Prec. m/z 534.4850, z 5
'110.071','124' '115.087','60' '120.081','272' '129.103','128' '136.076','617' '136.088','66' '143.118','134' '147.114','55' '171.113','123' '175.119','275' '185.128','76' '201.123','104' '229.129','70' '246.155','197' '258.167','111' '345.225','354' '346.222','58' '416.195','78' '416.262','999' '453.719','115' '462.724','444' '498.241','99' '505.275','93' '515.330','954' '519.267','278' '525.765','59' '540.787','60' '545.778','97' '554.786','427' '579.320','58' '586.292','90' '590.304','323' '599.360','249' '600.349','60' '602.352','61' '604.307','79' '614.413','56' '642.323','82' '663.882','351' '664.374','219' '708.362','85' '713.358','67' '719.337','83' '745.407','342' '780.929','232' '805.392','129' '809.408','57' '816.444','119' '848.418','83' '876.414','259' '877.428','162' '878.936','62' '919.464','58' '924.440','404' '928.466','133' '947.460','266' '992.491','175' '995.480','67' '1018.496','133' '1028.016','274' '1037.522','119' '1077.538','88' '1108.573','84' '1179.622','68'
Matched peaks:
y1+ 175.119
y2+ 246.155
y3+ 345.225
y4+ 416.262
y5+ 515.330
y5++ 258.167
y11++ 599.360
y12++ 663.882
y13++ 745.407
y14++ 780.929
y15++ 816.444
b5+ 579.320
b6+ 708.362
b7+ 809.408
b8+ 924.440
b8++ 462.724
b9+ 1037.522
b9++ 519.267
b10+ 1108.573
b10++ 554.786
b11+ 1179.622
b11++ 590.304
b15++ 878.936
b15+++ 586.292
b16++ 928.466
b17++ 992.491
b18++ 1028.016
b19++ 1077.538
y2-NH3+ 229.129
b8-H2O++ 453.719
b10-H2O++ 545.778
b16-H2O++ 919.464
int(AV-CO) 143.118
int(AV) 171.113
int(AI) 185.128
imm. H 110.071
imm. Y 136.076
Interpretation: KHEAIETDIAAYEERVQAVVAVAR (0.99)
Modifications: none
Elemental formula: C116H190N34O38
Calculated monoisotopic mass: 2667.3980 Da
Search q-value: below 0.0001

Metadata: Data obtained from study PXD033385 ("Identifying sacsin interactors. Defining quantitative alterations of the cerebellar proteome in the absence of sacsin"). Organisms in this study: Homo sapiens and Mus musculus. Experimental condition: strain: C57BL/6; material: cerebellum; genotype: wild type; extract: whole tissue lysate (8 M urea); method: Orbitrap Exploris 480. Enzyme used for proteolysis: trypsin. Fragmentation = HCD.